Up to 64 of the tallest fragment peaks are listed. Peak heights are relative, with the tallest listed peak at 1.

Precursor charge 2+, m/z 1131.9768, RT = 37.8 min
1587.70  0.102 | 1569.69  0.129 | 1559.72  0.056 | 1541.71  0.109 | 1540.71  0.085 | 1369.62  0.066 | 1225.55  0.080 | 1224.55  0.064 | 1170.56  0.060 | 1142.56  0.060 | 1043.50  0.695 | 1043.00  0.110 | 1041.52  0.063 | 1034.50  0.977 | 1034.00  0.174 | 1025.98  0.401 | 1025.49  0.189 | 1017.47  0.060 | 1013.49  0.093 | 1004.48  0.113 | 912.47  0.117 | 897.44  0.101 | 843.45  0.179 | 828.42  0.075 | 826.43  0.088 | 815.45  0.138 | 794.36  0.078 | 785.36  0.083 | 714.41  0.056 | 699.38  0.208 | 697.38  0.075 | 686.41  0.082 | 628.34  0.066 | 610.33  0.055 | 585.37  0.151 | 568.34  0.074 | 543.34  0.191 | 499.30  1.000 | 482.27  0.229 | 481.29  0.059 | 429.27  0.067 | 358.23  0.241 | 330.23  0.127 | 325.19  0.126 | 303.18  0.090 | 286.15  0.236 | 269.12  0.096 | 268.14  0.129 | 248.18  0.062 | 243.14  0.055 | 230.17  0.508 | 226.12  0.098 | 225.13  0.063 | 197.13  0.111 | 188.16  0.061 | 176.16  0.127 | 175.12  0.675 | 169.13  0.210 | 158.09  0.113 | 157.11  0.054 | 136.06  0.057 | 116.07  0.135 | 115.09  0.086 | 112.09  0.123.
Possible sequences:
- [TMT6plex]-QAREES[Phospho]EES[Phospho]EAEPVQR (firm, 99%)
PTMs: a TMT 6/10/11-plex tag on the N-terminus, phosphorylation on S6 and phosphorylation on S9 | Share of listed intensity explained: 50% | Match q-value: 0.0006 | Protein: HIRA-interacting protein 3 (HIRIP3, Q9BW71) | Position in protein: 191-206 | Observed mass: 2261.939 Da
Peak assignments:
y1 175.12
y2 303.18
y4 499.30
y5 628.34
y6 699.38
y7 828.42
b1 358.23
b2 429.27
b3 585.37
b4 714.41
b5 843.45
y1-H2O 157.11
y1-NH3 158.09
y2-NH3 286.15
y4-H2O 481.29
y4-NH3 482.27
y5-H2O 610.33
y8-H3PO4 897.44
b3-NH3 568.34
b4-NH3 697.38
b5-NH3 826.43
b6-H3PO4 912.47
b7-H3PO4 1041.52
b8-H3PO4 1170.56
a1 330.23
a4 686.41
a5 815.45
internal-PVQ 325.19
imm. R-NH3 112.09
intact tag 230.17

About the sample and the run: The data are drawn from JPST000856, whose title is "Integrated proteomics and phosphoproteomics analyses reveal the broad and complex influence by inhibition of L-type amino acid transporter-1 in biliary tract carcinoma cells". Sample species: Homo sapiens. Experimental condition: strain: KKU-100; material: biliary tract cancer cells; extract: IMAC phosphopeptide enrichment. Protease: trypsin. What were the spectra measured on? Q Exactive.